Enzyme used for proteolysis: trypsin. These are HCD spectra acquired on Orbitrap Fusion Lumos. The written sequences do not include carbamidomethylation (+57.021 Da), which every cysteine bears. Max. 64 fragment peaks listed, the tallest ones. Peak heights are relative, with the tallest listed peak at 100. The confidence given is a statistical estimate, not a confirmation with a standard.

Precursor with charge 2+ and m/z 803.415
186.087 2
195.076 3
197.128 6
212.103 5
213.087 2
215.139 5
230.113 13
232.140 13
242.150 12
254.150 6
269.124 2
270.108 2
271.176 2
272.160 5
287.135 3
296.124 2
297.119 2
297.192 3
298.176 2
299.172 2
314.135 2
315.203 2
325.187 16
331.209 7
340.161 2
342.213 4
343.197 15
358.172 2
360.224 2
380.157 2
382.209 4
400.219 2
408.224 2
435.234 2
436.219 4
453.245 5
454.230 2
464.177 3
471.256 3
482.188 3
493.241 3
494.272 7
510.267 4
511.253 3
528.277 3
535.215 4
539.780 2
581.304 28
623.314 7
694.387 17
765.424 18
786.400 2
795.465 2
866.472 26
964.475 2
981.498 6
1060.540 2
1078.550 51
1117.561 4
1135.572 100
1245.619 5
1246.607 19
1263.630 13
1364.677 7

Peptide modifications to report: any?
No modification to report.

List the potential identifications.
- AGLTQGPDTAISYVGR, confident, 99%

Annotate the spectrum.
1135.572 is y11, 1078.550 is y10, 581.304 is y5, 866.472 is y8, 1246.607 is y12-NH3, 765.424 is y7, 694.387 is y6, 325.187 is b4-H2O, 343.197 is b4, 232.140 is y2, 1263.630 is y12, 230.113 is internal TQ, 242.150 is b3, 494.272 is y4, 1364.677 is y13, 331.209 is y3, 623.314 is y12-H2O^2, 197.128 is internal LT-H2O, 981.498 is y9, 254.150 is internal GLT-H2O, 215.139 is internal LT, 272.160 is internal GLT, 453.245 is b5-H2O, 1245.619 is y12-H2O, 212.103 is internal TQ-H2O, 510.267 is b6-H2O, 1117.561 is y11-H2O, 287.135 is internal TQG, 471.256 is b5, 511.253 is b6-NH3, 528.277 is b6, 539.780 is y10^2, 400.219 is internal GLTQ, 1060.540 is y10-H2O, 270.108 is internal GPD, 186.087 is internal QG, 269.124 is internal TQG-H2O, 315.203 is a4, 213.087 is internal PD, 296.124 is internal PDT-H2O, 314.135 is internal PDT, 964.475 is y9-NH3, 454.230 is b5-NH3

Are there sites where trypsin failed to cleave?
Zero missed sites.

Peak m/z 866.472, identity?
The m/z 866.472 peak is y8, meaning the last 8 residues (TAISYVGR), charge 1+.

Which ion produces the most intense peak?
m/z 1135.572 corresponds to y11, i.e. the last 11 residues (GPDTAISYVGR), charge 1+.